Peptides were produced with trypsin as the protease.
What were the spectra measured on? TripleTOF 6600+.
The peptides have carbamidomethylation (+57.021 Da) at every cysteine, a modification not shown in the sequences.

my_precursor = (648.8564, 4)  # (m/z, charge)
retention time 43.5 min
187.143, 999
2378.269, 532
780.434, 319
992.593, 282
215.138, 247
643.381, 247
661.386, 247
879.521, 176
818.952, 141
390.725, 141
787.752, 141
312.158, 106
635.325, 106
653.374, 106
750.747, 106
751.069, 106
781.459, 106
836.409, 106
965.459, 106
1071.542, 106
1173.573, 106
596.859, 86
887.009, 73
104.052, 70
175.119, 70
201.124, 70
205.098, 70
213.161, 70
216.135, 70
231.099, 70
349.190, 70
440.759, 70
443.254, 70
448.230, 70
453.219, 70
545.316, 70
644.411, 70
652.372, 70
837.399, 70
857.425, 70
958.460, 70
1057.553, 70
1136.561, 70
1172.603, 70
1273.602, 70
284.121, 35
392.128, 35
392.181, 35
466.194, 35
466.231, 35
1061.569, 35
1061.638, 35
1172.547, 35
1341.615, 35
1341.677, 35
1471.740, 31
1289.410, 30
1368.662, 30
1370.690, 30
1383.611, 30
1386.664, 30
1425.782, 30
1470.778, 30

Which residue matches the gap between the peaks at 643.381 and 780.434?
A difference of 137.053 is observed; it matches histidine (H), residue mass 137.059.

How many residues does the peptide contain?
Peptide length = 23 residues.

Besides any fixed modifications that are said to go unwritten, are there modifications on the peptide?
The answer is no.

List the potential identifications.
TLEEVREVTDVESLIVHGLNALR, 99%

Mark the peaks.
187.14 [a2]; 2378.27 [y21]; 780.43 [y7]; 992.59 [y9]; 215.14 [b2]; 643.38 [y6]; 661.39 [y12++]; 879.52 [y8]; 818.95 [y15++]; 390.73 [y7++]; 596.86 [y11++]; 175.12 [y1]; 201.12 [int VT]; 652.37 [y12-H2O++]; 857.43 [b7]; 1057.55 [b9]; 1172.60 [b10]

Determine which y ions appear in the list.
y1, y6, y7, y8, y9, y11, y12, y15 and y21.